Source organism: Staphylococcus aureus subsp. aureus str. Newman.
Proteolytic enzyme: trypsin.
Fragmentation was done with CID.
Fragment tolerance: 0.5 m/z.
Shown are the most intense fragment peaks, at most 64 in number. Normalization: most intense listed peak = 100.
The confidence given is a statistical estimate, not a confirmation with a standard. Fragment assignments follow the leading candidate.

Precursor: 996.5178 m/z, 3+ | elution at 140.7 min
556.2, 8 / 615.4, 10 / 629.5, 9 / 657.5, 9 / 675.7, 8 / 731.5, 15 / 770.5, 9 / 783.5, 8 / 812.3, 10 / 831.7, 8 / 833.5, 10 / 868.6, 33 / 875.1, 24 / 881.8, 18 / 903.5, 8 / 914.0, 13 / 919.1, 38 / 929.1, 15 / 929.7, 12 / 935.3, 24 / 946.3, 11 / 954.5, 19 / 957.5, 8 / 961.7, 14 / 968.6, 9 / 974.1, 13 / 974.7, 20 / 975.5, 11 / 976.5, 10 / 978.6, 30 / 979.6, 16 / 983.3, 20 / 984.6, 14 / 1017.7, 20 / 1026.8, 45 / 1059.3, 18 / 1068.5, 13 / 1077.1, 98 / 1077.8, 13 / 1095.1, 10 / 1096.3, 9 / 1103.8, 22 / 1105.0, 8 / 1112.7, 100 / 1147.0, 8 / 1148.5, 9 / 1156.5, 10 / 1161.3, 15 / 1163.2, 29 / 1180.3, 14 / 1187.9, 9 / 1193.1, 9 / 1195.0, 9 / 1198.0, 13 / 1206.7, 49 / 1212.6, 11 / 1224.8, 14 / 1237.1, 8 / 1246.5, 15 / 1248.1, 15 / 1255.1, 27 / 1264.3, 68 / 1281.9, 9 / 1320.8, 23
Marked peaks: 629.5 = y4, 675.7 = b13^2, 868.6 = y14^2, 919.1 = y15^2, 983.3 = y16^2, 1026.8 = y17^2, 1077.1 = y18^2, 1112.7 = y19^2, 1163.2 = y20^2, 1180.3 = b22^2, 1206.7 = y21^2, 1264.3 = y22^2, 1320.8 = y23^2
Possible sequences: {"LAYLDSTATSQTPVQVLNVLEDYYKR": 0.90}
Mods: none
Chemical formula: C134H211N33O44
Calculated monoisotopic mass: 2986.5288 Da
Precursor mass error: +0.9 ppm
Matched intensity: 44%
Source protein: Probable cysteine desulfurase (sufS, A0A0H3K6Y0)
Residues: 30-55
Residues whose order the peaks leave open: L1-Y3, V14-D22, Y23-R26